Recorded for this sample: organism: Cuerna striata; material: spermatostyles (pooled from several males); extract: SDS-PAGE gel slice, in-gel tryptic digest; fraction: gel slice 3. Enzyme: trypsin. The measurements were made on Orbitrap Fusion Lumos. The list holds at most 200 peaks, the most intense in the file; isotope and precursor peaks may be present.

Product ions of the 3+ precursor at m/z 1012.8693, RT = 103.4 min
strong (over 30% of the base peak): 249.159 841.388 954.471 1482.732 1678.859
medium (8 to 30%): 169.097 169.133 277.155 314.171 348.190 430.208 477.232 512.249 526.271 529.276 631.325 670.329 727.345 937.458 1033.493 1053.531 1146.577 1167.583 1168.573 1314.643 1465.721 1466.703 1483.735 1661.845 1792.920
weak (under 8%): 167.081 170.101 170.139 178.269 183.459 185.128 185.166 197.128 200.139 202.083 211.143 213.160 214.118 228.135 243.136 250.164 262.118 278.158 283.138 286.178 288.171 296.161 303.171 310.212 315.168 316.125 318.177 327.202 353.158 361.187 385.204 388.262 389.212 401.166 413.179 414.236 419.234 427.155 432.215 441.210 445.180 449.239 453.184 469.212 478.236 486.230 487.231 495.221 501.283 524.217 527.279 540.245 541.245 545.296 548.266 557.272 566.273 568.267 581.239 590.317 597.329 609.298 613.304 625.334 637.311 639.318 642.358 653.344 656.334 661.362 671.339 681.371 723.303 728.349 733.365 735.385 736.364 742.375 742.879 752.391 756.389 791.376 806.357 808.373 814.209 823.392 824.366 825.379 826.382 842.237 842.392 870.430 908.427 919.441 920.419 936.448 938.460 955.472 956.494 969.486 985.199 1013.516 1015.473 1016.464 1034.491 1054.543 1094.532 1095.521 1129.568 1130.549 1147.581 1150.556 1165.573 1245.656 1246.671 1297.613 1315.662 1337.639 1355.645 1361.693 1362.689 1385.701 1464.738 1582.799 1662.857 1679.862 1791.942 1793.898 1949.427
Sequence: YIAELAGNSNIVLPVPAFNVINGGSHAGNK (firm)
Modified residues: none | Chemical formula: C136H214N38O41 | Intensity explained: 68% | Bond coverage: 22 of 29 | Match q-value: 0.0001 | Measured neutral mass: 3035.586 Da | Residues the ladder does not order: Y1-I2, A6-S9, P14-V15, G28-K30
Peak annotations: 169.097 [internal PA], 169.133 [internal PV-CO], 170.101 [internal PA 13C], 170.139 [internal PV-CO 13C], 185.128 [internal IA], 185.166 [internal IV-CO], 197.128 [internal PV], 200.139 [internal NI-CO], 202.083 [internal NS], 211.143 [internal LP], 213.160 [internal IV], 214.118 [internal NV], 228.135 [internal NI], 249.159 [a2+], 250.164 [a2+ 13C], 262.118 [internal FN], 277.155 [b2+], 278.158 [b2+ 13C], 296.161 [internal IAE-H2O], 310.212 [internal VLP], 314.171 [internal IAE], 315.168 [internal SNI], 316.125 [internal NSN], 318.177 [y3+], 327.202 [internal NIV], 348.190 [b3+], 353.158 [internal GSHA], 361.187 [internal FNV], 385.204 [internal AELA], 389.212 [y4+], 414.236 [internal SNIV], 430.208 [internal PAFN], 449.239 [a4+], 477.232 [b4+], 478.236 [b4+ 13C], 526.271 [y5+], 527.279 [y5+ 13C], 529.276 [internal PAFNV], 590.317 [b5+], 613.304 [y6+], 642.358 [internal PAFNVI], 670.329 [y7+], 727.345 [y8+], 728.349 [y8+ 13C], 733.365 [y15-NH3++], 824.366 [y9-NH3+], 841.388 [y9+], 842.392 [y9+ 13C], 919.441 [b9+], 954.471 [y10+], 955.472 [y10+ 13C], 1015.473 [b10-H2O+], 1016.464 [b10-NH3+], 1033.493 [b10+], 1034.491 [b10+ 13C], 1053.531 [y11+], 1054.543 [y11+ 13C], 1146.577 [b11+], 1147.581 [b11+ 13C], 1150.556 [y12-NH3+], 1167.583 [y12+], 1245.656 [b12+], 1297.613 [y13-NH3+], 1314.643 [y13+], 1385.701 [y14+], 1464.738 [y15-H2O+], 1465.721 [y15-NH3+], 1482.732 [y15+], 1483.735 [y15+ 13C], 1661.845 [y17-NH3+], 1662.857 [y17-NH3+ 13C], 1678.859 [y17+], 1679.862 [y17+ 13C], 1791.942 [y18+]